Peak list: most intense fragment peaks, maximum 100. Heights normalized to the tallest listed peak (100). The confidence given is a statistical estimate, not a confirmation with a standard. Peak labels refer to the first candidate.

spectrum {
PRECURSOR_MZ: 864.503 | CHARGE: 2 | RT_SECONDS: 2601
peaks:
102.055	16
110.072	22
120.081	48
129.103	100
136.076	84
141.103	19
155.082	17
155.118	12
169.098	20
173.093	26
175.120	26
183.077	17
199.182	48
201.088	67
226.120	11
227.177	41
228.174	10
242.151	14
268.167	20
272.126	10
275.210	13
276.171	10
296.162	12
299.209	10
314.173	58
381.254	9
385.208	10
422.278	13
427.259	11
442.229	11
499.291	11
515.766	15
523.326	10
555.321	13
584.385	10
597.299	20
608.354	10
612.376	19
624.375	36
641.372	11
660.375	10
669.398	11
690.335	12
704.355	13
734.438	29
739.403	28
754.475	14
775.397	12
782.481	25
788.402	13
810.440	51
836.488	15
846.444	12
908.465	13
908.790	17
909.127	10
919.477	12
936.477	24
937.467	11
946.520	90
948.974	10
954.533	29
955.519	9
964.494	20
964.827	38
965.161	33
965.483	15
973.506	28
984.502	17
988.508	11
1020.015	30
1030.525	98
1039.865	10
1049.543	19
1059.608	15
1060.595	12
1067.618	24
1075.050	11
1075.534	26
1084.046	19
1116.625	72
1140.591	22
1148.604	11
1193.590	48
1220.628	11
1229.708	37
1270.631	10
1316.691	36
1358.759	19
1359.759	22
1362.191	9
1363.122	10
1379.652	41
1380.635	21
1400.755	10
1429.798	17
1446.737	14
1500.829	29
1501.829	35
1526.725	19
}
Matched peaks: 175.120 y1 +R, 734.438 y5, 946.520 y7 +PD, 1059.608 y8 +L, 1116.625 y9 +G, 1229.708 y10 +L, 1358.759 y11 +E, 1429.798 y12 +A, 1500.829 y13 +A, 228.174 b2 +KV, 299.209 b3 +A, 499.291 b5 +AE, 612.376 b6 +L, 669.398 b7 +G, 782.481 b8 +L, 242.151 int(VAA), 268.167 int(GLP), 272.126 int(AAE), 381.254 int(LGLP), 385.208 int(AAEL), 102.055 imm E, 120.081 imm F, 1359.759 y11 13C, 1501.829 y13 13C
Candidates:
  KVAAELGLPDFIIWR (99%)
Modified residues: none | Chemical formula: C83H130N20O20 | Protein's organism: Nitratidesulfovibrio vulgaris | Order not shown by the fragments: K1-V2, P9-D10, F11-W14
Probably mixed in: EALLQAAKELFGEYGYADTTFKK (3+), giving 201.088 b2, 275.210 y2, 314.173 b3, 422.278 y3, 427.259 b4, 523.326 y4, 555.321 b5, 624.375 y5, 739.403 y6, 810.440 y7, 954.533 b9, 973.506 y8, 1030.525 y9, 1067.618 b10, 1193.590 y10, 1379.652 y12, 1400.755 b13, 1526.725 y13

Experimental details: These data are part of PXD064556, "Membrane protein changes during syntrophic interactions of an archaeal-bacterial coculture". Species in the dataset: Nitratidesulfovibrio vulgaris str. Hildenborough and Methanococcus maripaludis S2. Sample details: material: whole cells; medium: CCMA medium, anaerobic, 37 °C; time: stationary phase. The peptides result from digestion with trypsin. Spectra were acquired by HCD fragmentation; the instrument was Orbitrap Exploris 480.